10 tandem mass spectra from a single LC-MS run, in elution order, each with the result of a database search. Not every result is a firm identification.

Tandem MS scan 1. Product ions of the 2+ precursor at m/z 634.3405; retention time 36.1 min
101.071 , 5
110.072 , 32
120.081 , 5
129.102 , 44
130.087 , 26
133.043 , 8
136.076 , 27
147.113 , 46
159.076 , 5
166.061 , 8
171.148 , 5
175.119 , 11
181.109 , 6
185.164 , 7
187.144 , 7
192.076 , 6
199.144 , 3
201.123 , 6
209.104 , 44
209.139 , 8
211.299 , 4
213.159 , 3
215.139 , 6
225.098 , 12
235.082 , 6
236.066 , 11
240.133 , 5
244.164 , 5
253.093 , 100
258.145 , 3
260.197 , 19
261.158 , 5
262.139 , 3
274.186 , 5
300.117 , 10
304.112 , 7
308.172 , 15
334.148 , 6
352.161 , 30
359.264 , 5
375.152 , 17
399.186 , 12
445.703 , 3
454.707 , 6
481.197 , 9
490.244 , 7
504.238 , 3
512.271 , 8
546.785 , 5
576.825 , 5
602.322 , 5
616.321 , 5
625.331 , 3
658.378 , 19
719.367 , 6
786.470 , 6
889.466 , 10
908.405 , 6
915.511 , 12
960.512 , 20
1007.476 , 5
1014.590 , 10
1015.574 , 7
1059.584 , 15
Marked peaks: 110.072 Imm-H | 129.102 y1-H2O | 130.087 y1-NH3 | 147.113 y1 | 185.164 int VL-CO | 213.159 int VL | 225.098 a2 | 235.082 b2-H2O | 240.133 int EK-H2O | 253.093 b2 | 258.145 int EK | 260.197 y2 | 300.117 int PSD | 334.148 b3-H2O | 352.161 b3 | 359.264 y3 | 399.186 int PSDV | 445.703 b8-H2O++ | 454.707 b8++ | 481.197 b4 | 504.238 b9++ | 512.271 int PSDVL | 625.331 precursor-NH3++ | 658.378 y6 | 786.470 y7 | 908.405 b8 | 915.511 y8 | 1007.476 b9 | 1014.590 y9
Putative IDs:
1. DHVEKPSDVLK with an M+1 precursor: 0.99
Share of listed intensity explained: 59% | Bond coverage: 7 of 10

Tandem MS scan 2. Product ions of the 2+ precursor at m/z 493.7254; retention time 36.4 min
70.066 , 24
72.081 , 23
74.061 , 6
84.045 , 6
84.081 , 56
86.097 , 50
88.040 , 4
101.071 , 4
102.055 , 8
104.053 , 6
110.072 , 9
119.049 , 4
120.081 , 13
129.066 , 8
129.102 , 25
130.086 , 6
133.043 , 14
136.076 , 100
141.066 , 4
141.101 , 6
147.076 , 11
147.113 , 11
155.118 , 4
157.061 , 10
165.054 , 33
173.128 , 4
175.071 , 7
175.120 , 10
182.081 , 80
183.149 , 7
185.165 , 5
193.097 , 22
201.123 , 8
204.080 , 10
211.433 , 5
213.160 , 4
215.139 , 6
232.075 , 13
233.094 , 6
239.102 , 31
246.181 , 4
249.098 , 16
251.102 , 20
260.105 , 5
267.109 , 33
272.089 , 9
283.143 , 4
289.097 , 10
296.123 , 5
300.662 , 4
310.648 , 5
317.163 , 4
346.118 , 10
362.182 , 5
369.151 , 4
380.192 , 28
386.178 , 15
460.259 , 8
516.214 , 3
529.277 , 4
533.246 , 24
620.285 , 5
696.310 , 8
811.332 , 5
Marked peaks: 72.081 Imm-V | 74.061 Imm-T | 84.081 Imm-K-NH3 | 104.053 Imm-M | 133.043 Imm-C(cam) | 136.076 Imm-Y | 182.081 y1 | 239.102 y2 | 289.097 int C[Carbamidomethyl]AG | 296.123 y3 | 310.648 b5++ | 346.118 int C[Carbamidomethyl]AGG | 460.259 b4 | 620.285 b5
Putative IDs:
1. KTMVC[Carbamidomethyl]AGGY: 0.98
Share of listed intensity explained: 40% | Bond coverage: 5 of 8 | Termini: one end was not made by the enzyme

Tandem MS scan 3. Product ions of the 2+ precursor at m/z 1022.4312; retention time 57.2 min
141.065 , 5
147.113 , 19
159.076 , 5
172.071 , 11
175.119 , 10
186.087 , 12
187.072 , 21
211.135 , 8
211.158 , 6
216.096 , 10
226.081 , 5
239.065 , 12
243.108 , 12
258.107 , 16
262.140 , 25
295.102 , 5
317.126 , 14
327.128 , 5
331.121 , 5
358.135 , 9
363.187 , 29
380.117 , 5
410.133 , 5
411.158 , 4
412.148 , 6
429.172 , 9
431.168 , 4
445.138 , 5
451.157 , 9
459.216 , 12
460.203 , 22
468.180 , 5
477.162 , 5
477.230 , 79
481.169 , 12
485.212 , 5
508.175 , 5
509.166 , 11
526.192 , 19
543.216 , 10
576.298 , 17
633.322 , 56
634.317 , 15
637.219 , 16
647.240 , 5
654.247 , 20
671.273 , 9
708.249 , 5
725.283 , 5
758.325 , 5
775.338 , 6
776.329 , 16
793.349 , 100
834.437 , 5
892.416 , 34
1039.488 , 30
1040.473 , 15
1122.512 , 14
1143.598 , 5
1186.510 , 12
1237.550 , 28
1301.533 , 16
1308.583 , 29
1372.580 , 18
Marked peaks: 147.113 y1 | 159.076 a2 | 172.071 int NG | 186.087 int AN | 187.072 b2 | 216.096 int NT | 243.108 int NQ | 258.107 b3 | 262.140 y2 | 317.126 int VC[Carbamidomethyl]G | 331.121 int NTD | 358.135 int DANG | 363.187 y3 | 411.158 b5-H2O | 412.148 b5-NH3 | 429.172 b5 | 431.168 int C[Carbamidomethyl]GVN | 459.216 y4-H2O | 460.203 y4-NH3 | 477.230 y4 | 526.192 b6-NH3 | 543.216 b6 | 576.298 y5 | 633.322 y6 | 654.247 b7-NH3 | 671.273 b7 | 725.283 b8-NH3 | 775.338 y7-H2O | 776.329 y7-NH3 | 793.349 y7 | 892.416 y8 | 1039.488 y9 | 1186.510 y10 | 1237.550 y11-CH4SO | 1301.533 y11 | 1308.583 y12-CH4SO | 1372.580 y12
Putative IDs:
1. ADANGNQADM[Oxidation]FVC[Carbamidomethyl]GVNTDK with an M+1 precursor: 0.99
Share of listed intensity explained: 79% | Bond coverage: 16 of 18

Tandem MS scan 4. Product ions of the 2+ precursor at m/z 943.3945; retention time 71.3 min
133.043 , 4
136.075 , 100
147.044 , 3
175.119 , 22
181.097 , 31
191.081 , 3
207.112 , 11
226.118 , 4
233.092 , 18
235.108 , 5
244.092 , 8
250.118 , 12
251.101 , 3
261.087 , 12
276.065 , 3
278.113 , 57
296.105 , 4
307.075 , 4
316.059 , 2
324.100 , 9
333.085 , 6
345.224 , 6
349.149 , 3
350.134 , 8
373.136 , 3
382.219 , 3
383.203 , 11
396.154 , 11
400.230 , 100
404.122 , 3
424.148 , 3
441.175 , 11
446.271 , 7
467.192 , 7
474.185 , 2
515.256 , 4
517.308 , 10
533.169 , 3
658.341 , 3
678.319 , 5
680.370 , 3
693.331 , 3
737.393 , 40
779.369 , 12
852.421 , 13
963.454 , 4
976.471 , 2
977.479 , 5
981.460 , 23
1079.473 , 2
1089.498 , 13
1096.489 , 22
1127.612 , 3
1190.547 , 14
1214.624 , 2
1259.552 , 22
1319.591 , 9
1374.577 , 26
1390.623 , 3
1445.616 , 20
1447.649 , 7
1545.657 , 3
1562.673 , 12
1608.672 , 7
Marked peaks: 133.043 Imm-C(cam) | 136.075 Imm-Y | 175.119 y1 | 226.118 int PQ | 244.092 int N[Deamidated]GA | 276.065 int C[Carbamidomethyl]N[Deamidated] | 296.105 a2 | 324.100 b2 | 333.085 int C[Carbamidomethyl]N[Deamidated]G | 373.136 int N[Deamidated]GAE | 382.219 y3-H2O | 383.203 y3-NH3 | 400.230 y3 | 404.122 int C[Carbamidomethyl]N[Deamidated]GA | 515.256 y4 | 678.319 y5 | 779.369 y6 | 1089.498 y8 | 1190.547 y9 | 1319.591 y10 | 1390.623 y11 | 1447.649 y12 | 1545.657 y13-NH3 | 1562.673 y13
Putative IDs:
1. YC[Carbamidomethyl]N[Deamidated]GAETFYTYDPQR: 0.90
Share of listed intensity explained: 46% | Bond coverage: 11 of 14

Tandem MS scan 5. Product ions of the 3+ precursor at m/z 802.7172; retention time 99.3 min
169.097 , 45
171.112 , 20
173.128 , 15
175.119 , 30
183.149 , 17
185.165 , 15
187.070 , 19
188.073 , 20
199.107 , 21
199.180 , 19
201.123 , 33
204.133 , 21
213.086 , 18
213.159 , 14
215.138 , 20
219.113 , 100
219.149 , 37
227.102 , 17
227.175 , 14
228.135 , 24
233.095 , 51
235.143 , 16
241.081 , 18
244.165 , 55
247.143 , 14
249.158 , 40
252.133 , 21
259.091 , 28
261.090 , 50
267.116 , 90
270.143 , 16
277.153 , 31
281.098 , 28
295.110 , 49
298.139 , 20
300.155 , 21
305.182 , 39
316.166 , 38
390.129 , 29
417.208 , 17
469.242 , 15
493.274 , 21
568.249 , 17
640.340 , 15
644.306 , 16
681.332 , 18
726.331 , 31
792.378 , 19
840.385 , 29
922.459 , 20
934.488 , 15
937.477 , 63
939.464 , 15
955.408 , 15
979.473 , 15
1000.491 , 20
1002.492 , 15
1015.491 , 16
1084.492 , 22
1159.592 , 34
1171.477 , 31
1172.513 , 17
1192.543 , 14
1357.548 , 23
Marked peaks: 204.133 y2 | 267.116 a2 | 295.110 b2 | 305.182 y3 | 792.378 b7-H2O | 1159.592 y10
Putative IDs:
1. YMTPAFVTM[Oxidation]TSPC[Carbamidomethyl]HFTLVTGK with an M+1 precursor: 0.40

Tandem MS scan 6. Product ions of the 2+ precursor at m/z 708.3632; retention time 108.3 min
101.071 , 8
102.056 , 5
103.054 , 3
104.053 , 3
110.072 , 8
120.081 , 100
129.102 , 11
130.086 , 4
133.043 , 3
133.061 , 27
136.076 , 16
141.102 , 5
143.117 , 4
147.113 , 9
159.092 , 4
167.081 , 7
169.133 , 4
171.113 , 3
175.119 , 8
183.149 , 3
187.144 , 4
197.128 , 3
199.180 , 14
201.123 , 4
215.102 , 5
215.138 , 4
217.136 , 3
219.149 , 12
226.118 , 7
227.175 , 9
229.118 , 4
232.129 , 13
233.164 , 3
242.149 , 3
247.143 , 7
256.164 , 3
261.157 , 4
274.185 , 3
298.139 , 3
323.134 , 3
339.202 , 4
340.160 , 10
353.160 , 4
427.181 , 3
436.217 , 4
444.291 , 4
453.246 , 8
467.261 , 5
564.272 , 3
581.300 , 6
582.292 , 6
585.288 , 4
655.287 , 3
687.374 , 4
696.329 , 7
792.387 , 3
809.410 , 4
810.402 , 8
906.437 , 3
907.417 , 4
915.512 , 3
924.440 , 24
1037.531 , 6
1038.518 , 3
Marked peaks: 101.071 Imm-Q | 120.081 Imm-F | 133.061 y1 | 201.123 int DL-CO | 215.102 y2-NH3 | 219.149 int FV-CO | 226.118 int PQ | 229.118 int DL | 232.129 y2 | 233.164 int IF-CO | 242.149 int QL | 247.143 int FV | 261.157 int IF | 323.134 b3-NH3 | 339.202 int PQL | 340.160 b3 | 436.217 b4-NH3 | 453.246 b4 | 467.261 int PQLQ | 564.272 b5-NH3 | 581.300 b5 | 696.329 b6 | 792.387 b7-NH3 | 809.410 b7 | 906.437 b8-H2O | 907.417 b8-NH3 | 924.440 b8 | 1037.531 b9
Putative IDs:
1. NPQLQDLDIFVN: 0.99
Share of listed intensity explained: 61% | Bond coverage: 9 of 11 | Termini: one end was not made by the enzyme

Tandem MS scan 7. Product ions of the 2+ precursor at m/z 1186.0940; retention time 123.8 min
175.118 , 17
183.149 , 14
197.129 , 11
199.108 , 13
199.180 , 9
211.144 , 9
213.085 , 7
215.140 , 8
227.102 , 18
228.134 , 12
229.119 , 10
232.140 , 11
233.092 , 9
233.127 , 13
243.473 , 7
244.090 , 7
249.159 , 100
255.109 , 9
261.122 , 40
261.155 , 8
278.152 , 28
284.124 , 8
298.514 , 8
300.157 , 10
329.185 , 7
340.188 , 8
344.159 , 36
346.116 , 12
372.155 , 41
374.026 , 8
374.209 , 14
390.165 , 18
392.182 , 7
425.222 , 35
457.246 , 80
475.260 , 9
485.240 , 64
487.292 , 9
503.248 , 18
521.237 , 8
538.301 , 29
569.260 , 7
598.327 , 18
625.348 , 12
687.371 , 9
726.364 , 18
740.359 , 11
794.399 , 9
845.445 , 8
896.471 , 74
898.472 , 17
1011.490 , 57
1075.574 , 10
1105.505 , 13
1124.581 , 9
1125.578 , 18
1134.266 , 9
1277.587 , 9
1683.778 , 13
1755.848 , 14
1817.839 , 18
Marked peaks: 199.108 a2 | 227.102 b2 | 228.134 int GLG | 229.119 int LN[Deamidated] | 244.090 int EN | 261.122 y2-NH3 | 278.152 y2 | 372.155 b3-H2O | 374.209 int PYI | 390.165 b3 | 425.222 y3 | 485.240 b4-H2O | 487.292 int PYIL | 503.248 b4 | 538.301 y4 | 598.327 b5-H2O | 687.371 b6 | 726.364 y6 | 896.471 y8 | 1011.490 y9 | 1124.581 y10 | 1125.578 y10 isotope
Putative IDs:
1. EPYILATENDVLN[Deamidated]GLGMLFMK with an M+2 precursor: 0.90
Share of listed intensity explained: 49% | Bond coverage: 11 of 20

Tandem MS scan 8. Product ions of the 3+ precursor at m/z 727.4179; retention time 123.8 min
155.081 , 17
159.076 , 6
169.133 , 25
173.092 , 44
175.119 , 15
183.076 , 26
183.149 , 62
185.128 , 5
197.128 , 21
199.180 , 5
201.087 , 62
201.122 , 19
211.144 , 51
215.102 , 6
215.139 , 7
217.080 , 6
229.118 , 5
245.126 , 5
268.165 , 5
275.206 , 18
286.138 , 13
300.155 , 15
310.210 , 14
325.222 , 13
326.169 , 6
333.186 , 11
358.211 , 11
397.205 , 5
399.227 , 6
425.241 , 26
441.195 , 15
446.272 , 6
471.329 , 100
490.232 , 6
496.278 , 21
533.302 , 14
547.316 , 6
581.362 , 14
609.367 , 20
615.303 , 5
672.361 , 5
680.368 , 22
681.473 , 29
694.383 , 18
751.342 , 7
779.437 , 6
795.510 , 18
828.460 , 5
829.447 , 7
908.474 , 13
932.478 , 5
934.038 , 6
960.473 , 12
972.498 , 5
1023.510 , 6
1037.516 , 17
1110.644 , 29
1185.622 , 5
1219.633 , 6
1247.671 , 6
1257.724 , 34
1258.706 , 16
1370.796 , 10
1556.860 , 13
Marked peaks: 173.092 a2 | 183.076 b2-H2O | 201.087 b2 | 275.206 y2 | 286.138 int VDA | 300.155 int DAL | 310.210 int PLV | 325.222 int PVK | 425.241 int PLVD | 471.329 y4 | 496.278 int PLVDA | 547.316 y10-NH3++ | 681.473 y6 | 795.510 y7 | 828.460 y15++ | 1110.644 y10 | 1257.724 y11 | 1370.796 y12 | 1556.860 y14
Putative IDs:
1. EALPLVDALFSEVNPIPVKK with an M+1 precursor: 0.99
Share of listed intensity explained: 48% | Bond coverage: 10 of 19

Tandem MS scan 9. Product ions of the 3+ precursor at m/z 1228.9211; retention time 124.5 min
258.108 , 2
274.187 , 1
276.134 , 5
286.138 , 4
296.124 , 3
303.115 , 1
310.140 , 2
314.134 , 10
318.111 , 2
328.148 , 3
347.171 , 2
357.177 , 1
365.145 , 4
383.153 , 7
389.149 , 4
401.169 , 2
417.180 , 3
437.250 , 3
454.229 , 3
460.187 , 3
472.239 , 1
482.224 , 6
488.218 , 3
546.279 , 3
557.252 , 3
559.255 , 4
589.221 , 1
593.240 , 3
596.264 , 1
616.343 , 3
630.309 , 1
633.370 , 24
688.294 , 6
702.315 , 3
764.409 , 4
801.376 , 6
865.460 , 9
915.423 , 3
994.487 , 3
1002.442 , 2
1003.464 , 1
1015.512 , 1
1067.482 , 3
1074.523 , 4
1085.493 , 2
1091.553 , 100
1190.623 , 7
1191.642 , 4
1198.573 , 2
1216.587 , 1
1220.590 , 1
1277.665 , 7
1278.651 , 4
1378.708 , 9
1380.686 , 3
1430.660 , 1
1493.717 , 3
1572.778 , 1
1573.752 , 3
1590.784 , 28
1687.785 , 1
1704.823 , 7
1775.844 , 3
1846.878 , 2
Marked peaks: 258.108 int DAA | 274.187 y2 | 276.134 int FQ | 286.138 int AVD | 296.124 int PDT-H2O | 310.140 int PET-H2O | 314.134 int PDT | 328.148 int PET | 347.171 int FQA | 357.177 int ELN | 401.169 int PDTS | 417.180 b4 | 437.250 y3 | 488.218 b5 | 546.279 y9++ | 559.255 b6 | 616.343 y5-NH3 | 633.370 y5 | 688.294 b7 | 764.409 y6 | 801.376 b8 | 865.460 y7 | 915.423 b9 | 994.487 y8 | 1002.442 b10 | 1074.523 y9-NH3 | 1085.493 b11-H2O | 1091.553 y9 | 1190.623 y10 | 1198.573 b12-H2O | 1216.587 b12 | 1277.665 y11 | 1378.708 y12 | 1430.660 b14 | 1493.717 y13 | 1572.778 y14-H2O | 1573.752 y14-NH3 | 1590.784 y14 | 1687.785 y15-NH3 | 1704.823 y15 | 1775.844 y16 | 1846.878 y17
Putative IDs:
1. MAVDAAELNSTLVDMFQAANPDTSVPETMPVYVR with an M+2 precursor: 0.98
Share of listed intensity explained: 82% | Bond coverage: 24 of 33

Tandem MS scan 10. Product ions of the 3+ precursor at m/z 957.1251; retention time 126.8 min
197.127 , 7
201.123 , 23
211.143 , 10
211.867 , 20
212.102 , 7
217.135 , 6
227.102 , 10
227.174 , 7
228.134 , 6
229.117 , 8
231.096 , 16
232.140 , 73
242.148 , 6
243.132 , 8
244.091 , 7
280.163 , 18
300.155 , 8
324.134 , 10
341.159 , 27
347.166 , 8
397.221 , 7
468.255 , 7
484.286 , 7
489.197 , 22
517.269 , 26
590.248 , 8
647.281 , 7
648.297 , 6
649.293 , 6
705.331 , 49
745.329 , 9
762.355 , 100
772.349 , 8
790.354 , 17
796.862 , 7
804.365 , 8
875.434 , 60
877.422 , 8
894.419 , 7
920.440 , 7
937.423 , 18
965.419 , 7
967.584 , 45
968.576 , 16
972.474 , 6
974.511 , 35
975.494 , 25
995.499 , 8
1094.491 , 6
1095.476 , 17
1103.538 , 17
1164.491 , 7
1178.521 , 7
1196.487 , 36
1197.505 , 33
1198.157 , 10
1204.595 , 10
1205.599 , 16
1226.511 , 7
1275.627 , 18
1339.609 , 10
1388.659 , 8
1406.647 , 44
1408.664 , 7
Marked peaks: 201.123 int SL | 211.143 int PI | 227.102 int PE | 228.134 int IGG | 229.117 int EV | 231.096 int TE | 232.140 y2 | 300.155 a3 | 347.166 y3 | 397.221 int PIW | 468.255 int PIWA | 489.197 int PEFD | 517.269 y5 | 590.248 b5 | 648.297 y6 | 705.331 y7 | 745.329 y8-NH3 | 762.355 y8 | 772.349 b7-H2O | 790.354 b7 | 875.434 y9 | 937.423 b8 | 974.511 y10 | 1103.538 y11 | 1196.487 b11 | 1204.595 y12 | 1205.599 y12 isotope | 1275.627 y13 | 1406.647 b13
Putative IDs:
1. TPEFDSLFSGDPIWATEVIGGMGLDGR with an M+2 precursor: 0.98
Share of listed intensity explained: 63% | Bond coverage: 16 of 26

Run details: The sample: organism: human gut metagenome; material: feces. Protein digestion was performed with trypsin. MS instrument: Q Exactive HF.